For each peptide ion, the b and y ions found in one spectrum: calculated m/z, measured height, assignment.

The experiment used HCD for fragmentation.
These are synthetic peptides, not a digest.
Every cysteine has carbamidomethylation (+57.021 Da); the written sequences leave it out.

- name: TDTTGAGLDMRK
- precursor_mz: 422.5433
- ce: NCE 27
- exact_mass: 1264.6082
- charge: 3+
147.11 100 [y1] | 217.08 629 [b2] | 217.63 100 [y3^2] | 275.14 40 [y4^2] | 303.21 50 [y2] | 318.13 40 [b3] | 331.69 60 [y5^2] | 360.20 220 [y6^2]
395.72 160 [y7^2] | 424.23 679 [y8^2] | 434.25 390 [y3] | 474.75 719 [y9^2] | 525.27 999 [y10^2] | 549.28 500 [y4] | 560.26 10 [b11^2] | 582.79 430 [y11^2]
662.37 120 [y5] | 719.39 529 [y6] | 790.42 170 [y7] | 847.45 589 [y8] | 948.49 90 [y9]

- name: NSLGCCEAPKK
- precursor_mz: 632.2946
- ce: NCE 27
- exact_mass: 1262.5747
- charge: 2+
147.11 90 [y1] | 202.08 280 [b2] | 275.21 30 [y2] | 315.17 260 [b3] | 372.19 50 [b4] | 372.26 340 [y3] | 443.30 130 [y4] | 446.70 30 [y7^2]
475.22 70 [y8^2] | 531.76 500 [y9^2] | 572.34 40 [y5] | 575.27 320 [y10^2] | 692.25 10 [b6] | 732.37 110 [y6] | 821.29 40 [b7] | 892.40 150 [y7]
949.42 999 [y8] | 1062.51 270 [y9] | 1117.48 30 [b10] | 1149.54 20 [y10]

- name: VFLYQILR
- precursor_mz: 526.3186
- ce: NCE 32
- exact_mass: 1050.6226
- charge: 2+
175.12 60 [y1] | 247.14 410 [b2] | 288.20 40 [y2] | 346.71 10 [y5^2] | 360.23 60 [b3] | 401.29 70 [y3] | 403.25 10 [y6^2] | 476.78 10 [y7^2]
529.35 220 [y4] | 692.41 649 [y5] | 805.49 999 [y6] | 952.56 220 [y7]

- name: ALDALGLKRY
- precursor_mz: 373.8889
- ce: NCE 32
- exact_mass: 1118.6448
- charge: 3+
185.13 70 [b2] | 290.18 20 [y4^2] | 300.16 130 [b3] | 318.70 140 [y5^2] | 338.18 70 [y2] | 375.24 240 [y6^2] | 410.76 120 [y7^2] | 466.28 160 [y3]
468.27 180 [y8^2] | 524.81 30 [y9^2] | 579.36 120 [y4] | 636.38 999 [y5] | 749.47 260 [y6] | 820.50 80 [y7] | 935.53 60 [y8]

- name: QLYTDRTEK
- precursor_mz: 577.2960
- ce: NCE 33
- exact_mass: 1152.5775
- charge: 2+
147.11 250 [y1] | 242.15 130 [b2] | 405.21 110 [b3] | 456.72 150 [y7^2] | 504.24 190 [b8^2] | 533.30 190 [y4] | 621.29 50 [b5] | 648.33 150 [y5]
749.38 440 [y6] | 878.44 50 [b7] | 912.44 999 [y7] | 1007.48 80 [b8] | 1025.53 140 [y8]

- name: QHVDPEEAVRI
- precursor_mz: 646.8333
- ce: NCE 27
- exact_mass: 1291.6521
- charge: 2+
266.12 170 [b2] | 288.20 70 [y2] | 365.19 140 [b3] | 458.31 60 [y4] | 480.22 60 [b4] | 581.29 130 [b10^2] | 582.80 120 [y10^2] | 587.35 50 [y5]
813.45 999 [y7] | 928.47 509 [y8] | 1027.54 500 [y9]

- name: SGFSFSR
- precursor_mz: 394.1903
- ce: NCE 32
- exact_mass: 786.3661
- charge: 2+
145.06 130 [b2] | 175.12 190 [y1] | 262.15 150 [y2] | 292.13 70 [b3] | 409.22 340 [y3] | 496.25 999 [y4] | 643.32 250 [y5] | 700.34 170 [y6]

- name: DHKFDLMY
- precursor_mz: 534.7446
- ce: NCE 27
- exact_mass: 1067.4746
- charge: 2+
182.08 999 [y1] | 253.09 380 [b2] | 313.12 390 [y2] | 322.15 30 [b5^2] | 378.69 190 [b6^2] | 381.19 70 [b3] | 426.21 20 [y3] | 444.21 380 [b7^2]
477.23 100 [y7^2] | 528.26 90 [b4] | 643.28 210 [b5] | 756.37 529 [b6] | 816.40 150 [y6] | 887.41 410 [b7]